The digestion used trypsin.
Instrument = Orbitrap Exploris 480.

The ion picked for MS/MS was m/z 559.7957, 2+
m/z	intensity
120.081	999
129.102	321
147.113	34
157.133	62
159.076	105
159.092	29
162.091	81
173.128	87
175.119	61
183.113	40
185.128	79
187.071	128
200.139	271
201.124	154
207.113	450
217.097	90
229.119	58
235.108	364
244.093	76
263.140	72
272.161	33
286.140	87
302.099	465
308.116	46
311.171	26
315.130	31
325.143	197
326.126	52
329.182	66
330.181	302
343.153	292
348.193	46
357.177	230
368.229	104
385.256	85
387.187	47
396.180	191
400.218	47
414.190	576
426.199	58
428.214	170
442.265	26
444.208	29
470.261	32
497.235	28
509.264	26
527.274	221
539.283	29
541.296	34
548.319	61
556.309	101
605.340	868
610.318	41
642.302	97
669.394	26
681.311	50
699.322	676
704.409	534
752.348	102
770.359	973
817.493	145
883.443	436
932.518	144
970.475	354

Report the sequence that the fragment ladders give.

The precursor at m/z 559.7957 with charge 2+ has a neutral mass of 1117.577 Da.

Reading the y ions from the C-terminus, with water plus a proton (19.018) as the start:
y1 175.119: +156.101 = R
y3 385.256: +210.137 = a gap that could be L/I + P
y4 548.319: +163.063 = Y
y5 605.340: +57.021 = G
y6 704.409: +99.069 = V
y7 817.493: +113.084 = L/I
y8 932.518: +115.025 = D
From the last y ion up to MH+: 186.07 = a gap that could be W, or A + D, or E + G

The b ions, taken from the N-terminus, build up from a proton (1.007):
b 187.071: +186.064 = a gap that could be W, or A + D, or E + G
b 302.099: +115.028 = D

Result: <186.064>DLVGY<210.137>R, incomplete where a mass is shown. Leu and Ile weigh the same, so both are written L.

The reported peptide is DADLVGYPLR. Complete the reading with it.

186.064 = DA (calculated 186.064)
210.137 = PL (calculated 210.137)
Total: 1117.577 Da calculated, 1117.577 Da from the precursor.

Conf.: 99%
What each peak is: 175.119 is y1, 385.256 is y3, 548.319 is y4, 605.340 is y5, 704.409 is y6, 817.493 is y7, 932.518 is y8, 187.071 is b2, 302.099 is b3, 368.229 is y3-17, 159.076 is a2